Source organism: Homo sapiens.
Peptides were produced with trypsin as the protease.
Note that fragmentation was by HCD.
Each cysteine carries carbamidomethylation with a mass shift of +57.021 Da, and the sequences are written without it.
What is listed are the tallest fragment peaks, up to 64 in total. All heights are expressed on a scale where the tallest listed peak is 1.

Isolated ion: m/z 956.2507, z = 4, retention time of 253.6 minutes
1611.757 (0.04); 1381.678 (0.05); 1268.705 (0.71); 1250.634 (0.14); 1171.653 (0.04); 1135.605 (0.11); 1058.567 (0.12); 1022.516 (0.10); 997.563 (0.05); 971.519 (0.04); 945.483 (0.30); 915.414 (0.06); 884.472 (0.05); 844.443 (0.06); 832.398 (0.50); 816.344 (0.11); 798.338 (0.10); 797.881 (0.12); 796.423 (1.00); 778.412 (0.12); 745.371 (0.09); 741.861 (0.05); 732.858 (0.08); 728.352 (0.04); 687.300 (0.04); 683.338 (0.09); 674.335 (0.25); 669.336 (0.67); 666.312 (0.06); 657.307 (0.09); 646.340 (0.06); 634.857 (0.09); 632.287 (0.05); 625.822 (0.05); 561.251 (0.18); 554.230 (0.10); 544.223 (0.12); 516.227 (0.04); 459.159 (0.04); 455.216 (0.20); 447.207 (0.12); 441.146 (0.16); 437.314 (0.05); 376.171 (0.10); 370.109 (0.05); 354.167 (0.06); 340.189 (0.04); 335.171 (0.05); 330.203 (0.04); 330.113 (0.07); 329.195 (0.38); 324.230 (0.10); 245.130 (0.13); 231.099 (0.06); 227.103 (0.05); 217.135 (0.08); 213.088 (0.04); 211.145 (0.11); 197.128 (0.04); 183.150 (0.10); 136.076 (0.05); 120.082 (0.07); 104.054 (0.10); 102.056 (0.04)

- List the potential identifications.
  (pyro)-QLESNKIPELDMTEVVAPFMANIPLLLYPQDGPR, 0.99

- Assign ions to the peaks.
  [(102.056, "immonium E"), (104.054, "immonium M"), (120.082, "immonium F"), (136.076, "immonium Y"), (183.150, "int IP-CO"), (197.128, "a2"), (211.145, "int IP"), (213.088, "int TE-H2O"), (217.135, "int PF-CO"), (227.103, "int PE"), (231.099, "int TE"), (245.130, "int PF"), (324.230, "int IPL"), (329.195, "y3"), (335.171, "y6++"), (340.189, "int IPE"), (354.167, "b3"), (376.171, "int PFM"), (437.314, "int IPLL"), (447.207, "int APFM"), (455.216, "int PELD"), (561.251, "int PFMAN"), (625.822, "b11++"), (634.857, "y11++"), (666.312, "b6-NH3"), (669.336, "y6"), (674.335, "int PFMANI"), (683.338, "b6"), (687.300, "int PELDMT"), (732.858, "b13-H2O++"), (741.861, "b13++"), (778.412, "b7-H2O"), (796.423, "b7"), (832.398, "y7"), (945.483, "y8"), (971.519, "y17++"), (1022.516, "b9"), (1058.567, "y9"), (1135.605, "b10"), (1171.653, "y10"), (1250.634, "b11"), (1268.705, "y11"), (1381.678, "b12"), (1611.757, "b14")]

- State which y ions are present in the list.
  y3, y6, y7, y8, y9, y10, y11 and y17.